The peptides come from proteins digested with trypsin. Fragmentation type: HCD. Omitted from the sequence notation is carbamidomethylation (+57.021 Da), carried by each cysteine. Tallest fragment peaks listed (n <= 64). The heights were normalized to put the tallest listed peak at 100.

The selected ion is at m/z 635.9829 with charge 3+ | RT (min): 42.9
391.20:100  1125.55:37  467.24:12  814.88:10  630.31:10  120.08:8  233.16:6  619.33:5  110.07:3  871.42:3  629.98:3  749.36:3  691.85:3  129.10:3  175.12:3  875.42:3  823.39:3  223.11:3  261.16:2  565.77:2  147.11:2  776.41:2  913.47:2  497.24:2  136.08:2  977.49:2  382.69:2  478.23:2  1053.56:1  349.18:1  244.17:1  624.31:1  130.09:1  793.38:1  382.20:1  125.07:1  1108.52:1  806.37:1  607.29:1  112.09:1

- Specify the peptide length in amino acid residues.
  15 residues in total.

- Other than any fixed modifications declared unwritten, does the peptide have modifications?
  No, none.

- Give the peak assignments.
  y1: 175.12
y3: 349.18
y4: 478.23
y6 2+: 391.20
y8 2+: 497.24
y9 2+: 565.77
y13 2+: 823.39
b2: 261.16
b6: 776.41
b7: 913.47
b9: 1125.55
y6-H2O 2+: 382.20
y6-NH3 2+: 382.69
y11-NH3 2+: 691.85
y12-NH3 2+: 749.36
y13-NH3 2+: 814.88
y14-NH3 2+: 871.42
b9-NH3: 1108.52
a2: 233.16
prec-H2O 3+: 629.98
prec-NH3 3+: 630.31
immonium H: 110.07
immonium R-NH3: 112.09
immonium F: 120.08

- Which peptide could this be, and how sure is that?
  FLMDLRHPDFRESSR [very high]

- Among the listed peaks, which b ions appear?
  b2, b6, b7 and b9.